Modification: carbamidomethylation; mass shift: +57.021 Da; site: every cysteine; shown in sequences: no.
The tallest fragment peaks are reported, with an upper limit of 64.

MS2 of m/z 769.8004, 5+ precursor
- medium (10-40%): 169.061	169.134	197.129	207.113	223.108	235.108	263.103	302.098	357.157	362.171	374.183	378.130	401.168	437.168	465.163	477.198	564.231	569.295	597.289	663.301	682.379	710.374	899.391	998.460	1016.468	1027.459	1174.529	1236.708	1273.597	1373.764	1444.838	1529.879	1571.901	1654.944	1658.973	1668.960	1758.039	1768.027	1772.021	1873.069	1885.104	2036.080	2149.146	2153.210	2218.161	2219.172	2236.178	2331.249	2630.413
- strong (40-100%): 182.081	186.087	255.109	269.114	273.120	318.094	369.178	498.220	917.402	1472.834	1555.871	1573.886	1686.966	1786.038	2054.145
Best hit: GQSFPVGDEVLSDDFVVPIGKAKIERAGDHVTIVSY (60%)
Peak identities: b2-NH3 at 169.061, y1 at 182.081, b2 at 186.087, b3-H2O at 255.109, y2 at 269.114, b3 at 273.120, internal GDE at 302.098, internal SDD at 318.094, internal DFV at 362.171, internal PVGD at 369.178, internal DDF at 378.130, internal VGDE at 401.168, internal SDDF at 465.163, internal DDFV at 477.198, internal PVGDE at 498.220, internal PVGDEV at 597.289, b9-H2O at 899.391, b9 at 917.402, b10-H2O at 998.460, b10 at 1016.468, y19 at 2054.145, y20 at 2153.210

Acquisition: Biological source: Caenorhabditis elegans. Recorded for this sample: strain: syp-4::ha(ie29); gfp::cosa-1(meIs8); genotype: HA-tagged SYP-4, GFP-tagged COSA-1; material: meiotic nuclei from germline; time: young adult (48 hours after L1); medium: peptone-enriched nematode growth medium with E. coli OP50; treatment: bait: anti-HA antibody (SYP-4::HA); extract: anti-HA immunoprecipitation, in-gel digestion. The protease here was chymotrypsin.